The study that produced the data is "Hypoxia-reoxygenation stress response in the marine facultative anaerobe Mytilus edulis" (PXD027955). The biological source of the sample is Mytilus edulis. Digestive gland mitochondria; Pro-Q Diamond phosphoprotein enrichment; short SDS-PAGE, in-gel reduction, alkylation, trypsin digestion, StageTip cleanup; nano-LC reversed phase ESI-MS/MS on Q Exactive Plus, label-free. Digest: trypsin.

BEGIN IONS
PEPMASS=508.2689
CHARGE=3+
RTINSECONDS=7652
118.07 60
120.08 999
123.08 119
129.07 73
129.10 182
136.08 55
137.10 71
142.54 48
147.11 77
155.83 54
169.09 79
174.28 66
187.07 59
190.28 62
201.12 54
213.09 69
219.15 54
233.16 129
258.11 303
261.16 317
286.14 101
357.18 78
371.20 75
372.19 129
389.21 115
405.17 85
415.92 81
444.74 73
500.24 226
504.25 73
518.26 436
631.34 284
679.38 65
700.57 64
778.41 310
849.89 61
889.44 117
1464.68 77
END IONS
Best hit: VDAAFLQFIEQGGK
Confidence: very high
Molecular formula: C70H107N17O21
Mass error: +1.4 ppm
Share of listed intensity explained: 75%
Backbone bonds with an ion: 9 of 13
Protein match: HLCS (MEDL_61781, A0A8S3V5V8)
Position in protein: 317-330
Organism: Mytilus edulis
Neutral mass: 1521.785 Da
Order taken from the database: V1-A3, L6-Q7
Fragment assignments: 120.08 F immonium, 129.10 y1-H2O, 147.11 y1, 187.07 DA internal, 258.11 EQ internal, 261.16 y3, 286.14 b3, 357.18 b4, 371.20 y4-H2O, 372.19 y4-NH3, 389.21 y4, 405.17 DAAF internal, 444.74 y8-H2O(2+), 500.24 y5-H2O, 504.25 b5, 518.26 y5, 631.34 y6, 778.41 y7, 889.44 y8-NH3